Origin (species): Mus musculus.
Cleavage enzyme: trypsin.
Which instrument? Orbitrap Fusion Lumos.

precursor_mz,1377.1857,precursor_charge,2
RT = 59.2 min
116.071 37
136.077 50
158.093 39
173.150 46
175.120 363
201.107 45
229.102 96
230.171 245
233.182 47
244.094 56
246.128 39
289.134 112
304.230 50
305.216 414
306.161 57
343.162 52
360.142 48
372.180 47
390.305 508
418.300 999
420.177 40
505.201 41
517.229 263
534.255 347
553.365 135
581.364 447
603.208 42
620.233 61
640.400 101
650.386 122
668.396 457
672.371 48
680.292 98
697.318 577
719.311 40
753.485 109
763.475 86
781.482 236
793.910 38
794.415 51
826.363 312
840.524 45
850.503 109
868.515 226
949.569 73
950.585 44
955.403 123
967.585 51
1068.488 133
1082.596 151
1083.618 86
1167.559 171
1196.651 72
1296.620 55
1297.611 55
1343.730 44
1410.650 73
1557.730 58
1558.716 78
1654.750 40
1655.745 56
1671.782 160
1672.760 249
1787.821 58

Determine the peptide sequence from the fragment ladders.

The precursor is at m/z 1377.1857, its charge is 2+, and its neutral mass is 2752.357 Da.

y series read C-terminus first; origin at water plus a proton (19.018):
y1 175.120: +156.102 = R
y2 306.161: +131.041 = M
y4 534.255: +228.094 = a gap (could be D + L/I, or E + V, or M + P, or N + N, in either order)
y5 697.318: +163.063 = Y
y6 826.363: +129.045 = E
y7 955.403: +129.040 = E
y8 1068.488: +113.085 = L/I
y9 1167.559: +99.071 = V
y11 1410.650: +243.091 = a gap (could be D + Q, or E + N, or G + W, in either order)
y12 1557.730: +147.080 = F
Step from the last y ion to MH+: 1195.63 = an unread stretch

b ladder, read from the N-terminal end, beginning with a proton (1.007):
b1 418.300: +417.293 = L/I with the terminal +304.21
b2 581.364: +163.064 = Y
b3 668.396: +87.032 = S
b4 781.482: +113.086 = L/I
b5 868.515: +87.033 = S
b6 967.585: +99.070 = V
b8 1196.651: +229.066 = a gap (could be D + N, in either order)
b9 1343.730: +147.079 = F

These singly charged ions give only part of the sequence: (tmtpro)-LYSLSV[229.066]F[243.091]VLEEY[228.094]MR. Leu and Ile weigh the same, so both are written L.

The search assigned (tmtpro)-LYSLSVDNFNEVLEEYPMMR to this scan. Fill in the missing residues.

229.066 Da is DN, whose residues add up to 229.070.
243.091 Da is NE, whose residues add up to 243.086.
228.094 Da is PM, whose residues add up to 228.093.
The whole peptide comes to 2752.341 Da, against 2752.357 measured.

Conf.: confident
Peak annotations: {"imm Y": 136.077, "y(1)-NH3": 158.093, "y(1)": 175.120, "internal PM-CO": 201.107, "internal PM": 229.102, "internal NE": 244.094, "y(2)-NH3": 289.134, "cleaved tag": 305.216, "y(2)": 306.161, "internal NEV": 343.162, "internal PMM": 360.142, "internal LEE": 372.180, "a(1)": 390.305, "b(1)": 418.300, "y(3)-NH3": 420.177, "y(4)-NH3": 517.229, "y(4)": 534.255, "a(2)": 553.365, "b(2)": 581.364, "a(3)": 640.400, "b(3)-H2O": 650.386, "b(3)": 668.396, "y(5)-NH3": 680.292, "y(5)": 697.318, "a(4)": 753.485, "b(4)-H2O": 763.475, "b(4)": 781.482, "y(6)": 826.363, "a(5)": 840.524, "b(5)-H2O": 850.503, "b(5)": 868.515, "b(6)-H2O": 949.569, "y(7)": 955.403, "b(6)": 967.585, "y(8)": 1068.488, "y(9)": 1167.559, "b(8)": 1196.651, "b(9)": 1343.730, "y(11)": 1410.650, "y(12)": 1557.730, "y(13)-NH3": 1654.750, "y(13)-NH3 13C": 1655.745}